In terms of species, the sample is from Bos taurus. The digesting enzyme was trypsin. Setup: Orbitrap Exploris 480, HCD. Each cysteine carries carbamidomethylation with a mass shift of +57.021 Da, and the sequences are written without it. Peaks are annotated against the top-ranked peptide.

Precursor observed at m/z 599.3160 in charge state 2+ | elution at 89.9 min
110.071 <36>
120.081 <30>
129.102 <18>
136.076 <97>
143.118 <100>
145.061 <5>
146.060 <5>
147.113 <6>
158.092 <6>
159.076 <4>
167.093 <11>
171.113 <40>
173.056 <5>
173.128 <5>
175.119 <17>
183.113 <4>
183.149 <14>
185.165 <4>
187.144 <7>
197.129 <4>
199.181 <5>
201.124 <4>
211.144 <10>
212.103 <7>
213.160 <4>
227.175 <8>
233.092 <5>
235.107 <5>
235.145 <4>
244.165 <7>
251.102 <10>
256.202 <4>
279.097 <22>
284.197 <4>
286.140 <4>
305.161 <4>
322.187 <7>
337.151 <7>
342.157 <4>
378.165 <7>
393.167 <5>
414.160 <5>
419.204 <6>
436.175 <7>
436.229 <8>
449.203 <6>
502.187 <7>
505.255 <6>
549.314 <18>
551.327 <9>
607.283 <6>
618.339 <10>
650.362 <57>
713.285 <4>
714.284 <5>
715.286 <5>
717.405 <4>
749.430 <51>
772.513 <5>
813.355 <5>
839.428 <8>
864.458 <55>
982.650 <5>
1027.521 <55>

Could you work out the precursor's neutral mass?
Taking the proton mass 1.00728 off the m/z and then multiplying by 2 gives 1196.617 Da.

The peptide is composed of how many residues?
Number of residues: 10.

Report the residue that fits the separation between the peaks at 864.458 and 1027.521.
The residue matching the gap of 163.063 is tyrosine (Y), residue mass 163.063.

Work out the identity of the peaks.
  175.119 y_1 +R
  322.187 y_2 +F
  436.229 y_3 +N
  549.314 y_4 +L
  650.362 y_5 +T
  749.430 y_6 +V
  864.458 y_7 +D
  1027.521 y_8 +Y
  171.113 b_2 +AV
  449.203 b_4 +YD
  158.092 y_1-NH3
  305.161 y_2-NH3
  419.204 y_3-NH3
  505.255 y_8-H2O 2+
  143.118 a_2
  173.128 int(VT-CO)
  183.113 int(VT-H2O)
  201.124 int(VT)
  251.102 int(YD-CO)
  279.097 int(YD)
  378.165 int(VYD)
  120.081 imm. F
  136.076 imm. Y

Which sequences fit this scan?
AVYDVTLNFR 99%

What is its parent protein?
1-acylglycerol-3-phosphate O-acyltransferase 3 (AGPAT3, G5E5P6), residues 224 to 233.

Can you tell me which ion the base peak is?
That's a_2 at m/z 143.118, in other words the first 2 residues (AV), charge 1+, minus CO.

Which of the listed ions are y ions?
y1, y2, y3, y4, y5, y6, y7 and y8.